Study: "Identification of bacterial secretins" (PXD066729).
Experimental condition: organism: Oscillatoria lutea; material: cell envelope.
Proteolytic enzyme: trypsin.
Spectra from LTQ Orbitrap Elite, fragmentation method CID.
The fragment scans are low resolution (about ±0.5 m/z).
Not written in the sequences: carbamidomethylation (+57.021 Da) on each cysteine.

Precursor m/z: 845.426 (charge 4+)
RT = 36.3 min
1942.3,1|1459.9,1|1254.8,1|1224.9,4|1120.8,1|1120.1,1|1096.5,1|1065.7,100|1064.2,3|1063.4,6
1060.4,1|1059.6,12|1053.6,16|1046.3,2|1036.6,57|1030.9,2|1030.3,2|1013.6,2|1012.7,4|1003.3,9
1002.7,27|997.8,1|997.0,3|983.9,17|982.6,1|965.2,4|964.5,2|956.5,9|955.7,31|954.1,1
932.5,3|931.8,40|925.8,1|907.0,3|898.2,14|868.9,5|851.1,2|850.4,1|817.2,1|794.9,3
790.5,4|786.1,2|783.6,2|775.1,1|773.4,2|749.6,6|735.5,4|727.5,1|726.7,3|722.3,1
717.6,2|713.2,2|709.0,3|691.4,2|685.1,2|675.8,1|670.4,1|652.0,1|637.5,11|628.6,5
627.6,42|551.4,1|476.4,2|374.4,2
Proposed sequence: GQSTGGVTSRPIITNPLSTQ[+0.9840]EPFFDRDSTIR
Reliability: 0.90
Other possibilities: none
PTMs: deamidation on Q20 | Formula: C145H232N42O51 | Monoisotopic mass: 3377.6852 Da | Matched intensity: 75% | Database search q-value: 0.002 | Observed mass: 3377.675 Da
Peak annotations:
1942.3,1 unassigned|1459.9,1 unassigned|1254.8,1 unassigned|1224.9,4 y21^2+|1120.8,1 unassigned|1120.1,1 unassigned|1096.5,1 unassigned|1065.7,100 y29^3+|1064.2,3 unassigned|1063.4,6 unassigned
1060.4,1 unassigned|1059.6,12 y29-18^3+ or y29-17^3+|1053.6,16 unassigned|1046.3,2 unassigned|1036.6,57 y28^3+|1030.9,2 unassigned|1030.3,2 unassigned|1013.6,2 unassigned|1012.7,4 y17^2+|1003.3,9 unassigned
1002.7,27 y27^3+|997.8,1 unassigned|997.0,3 unassigned|983.9,17 y26^3+|982.6,1 unassigned|965.2,4 unassigned|964.5,2 y25^3+|956.5,9 unassigned|955.7,31 y16^2+|954.1,1 unassigned
932.5,3 unassigned|931.8,40 y24^3+|925.8,1 unassigned|907.0,3 y15^2+|898.2,14 y15-18^2+ or y23^3+|868.9,5 y22^3+|851.1,2 unassigned|850.4,1 unassigned|817.2,1 unassigned|794.9,3 unassigned
790.5,4 unassigned|786.1,2 unassigned|783.6,2 unassigned|775.1,1 unassigned|773.4,2 unassigned|749.6,6 unassigned|735.5,4 b15^2+|727.5,1 unassigned|726.7,3 unassigned|722.3,1 unassigned
717.6,2 unassigned|713.2,2 unassigned|709.0,3 y18^3+|691.4,2 unassigned|685.1,2 unassigned|675.8,1 unassigned|670.4,1 unassigned|652.0,1 unassigned|637.5,11 y16^3+|628.6,5 unassigned
627.6,42 y10^2+|551.4,1 unassigned|476.4,2 unassigned|374.4,2 unassigned